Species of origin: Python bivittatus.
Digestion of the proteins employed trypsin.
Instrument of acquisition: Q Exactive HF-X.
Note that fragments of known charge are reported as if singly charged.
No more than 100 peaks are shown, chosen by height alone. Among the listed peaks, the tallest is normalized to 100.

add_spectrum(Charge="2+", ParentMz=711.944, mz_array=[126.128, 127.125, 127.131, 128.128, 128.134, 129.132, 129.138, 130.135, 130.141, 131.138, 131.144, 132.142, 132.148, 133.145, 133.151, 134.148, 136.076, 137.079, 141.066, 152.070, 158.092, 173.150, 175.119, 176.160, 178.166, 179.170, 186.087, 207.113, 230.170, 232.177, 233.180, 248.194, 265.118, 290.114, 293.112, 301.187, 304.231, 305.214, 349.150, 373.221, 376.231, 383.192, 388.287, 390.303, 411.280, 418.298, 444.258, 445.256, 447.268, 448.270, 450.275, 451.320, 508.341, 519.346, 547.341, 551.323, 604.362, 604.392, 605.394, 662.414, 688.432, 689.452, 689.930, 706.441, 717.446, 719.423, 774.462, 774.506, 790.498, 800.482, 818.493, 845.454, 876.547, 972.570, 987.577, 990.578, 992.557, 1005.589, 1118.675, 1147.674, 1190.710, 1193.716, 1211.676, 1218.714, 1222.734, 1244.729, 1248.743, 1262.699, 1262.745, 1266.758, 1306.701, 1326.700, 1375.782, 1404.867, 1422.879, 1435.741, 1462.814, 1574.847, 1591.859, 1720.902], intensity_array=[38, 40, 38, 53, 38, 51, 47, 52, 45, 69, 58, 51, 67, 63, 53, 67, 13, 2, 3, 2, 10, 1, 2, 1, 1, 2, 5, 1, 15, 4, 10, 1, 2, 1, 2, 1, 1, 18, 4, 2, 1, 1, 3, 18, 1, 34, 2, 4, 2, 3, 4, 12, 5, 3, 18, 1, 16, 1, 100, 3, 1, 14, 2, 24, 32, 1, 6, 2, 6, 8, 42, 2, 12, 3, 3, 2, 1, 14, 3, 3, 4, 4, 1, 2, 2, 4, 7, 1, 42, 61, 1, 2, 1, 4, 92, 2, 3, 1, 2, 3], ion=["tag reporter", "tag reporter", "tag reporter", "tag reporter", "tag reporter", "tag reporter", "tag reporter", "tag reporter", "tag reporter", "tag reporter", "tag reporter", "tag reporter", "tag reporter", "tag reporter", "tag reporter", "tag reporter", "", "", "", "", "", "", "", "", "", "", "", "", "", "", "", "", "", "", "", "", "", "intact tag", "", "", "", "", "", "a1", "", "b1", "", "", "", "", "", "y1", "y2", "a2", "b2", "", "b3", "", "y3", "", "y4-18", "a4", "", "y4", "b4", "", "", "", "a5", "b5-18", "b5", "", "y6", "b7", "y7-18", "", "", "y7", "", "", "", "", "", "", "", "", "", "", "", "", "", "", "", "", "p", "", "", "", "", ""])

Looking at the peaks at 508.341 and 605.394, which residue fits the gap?
The spacing of 97.053 matches proline (P), whose residue mass is 97.053.

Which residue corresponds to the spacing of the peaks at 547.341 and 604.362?
Gap of 57.021 observed, consistent with residue mass 57.021 for glycine (G).

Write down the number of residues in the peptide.
Length: 8 residues.

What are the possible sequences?
(+304.21)-IEGLTPGK(+304.21) (confidence 0.99)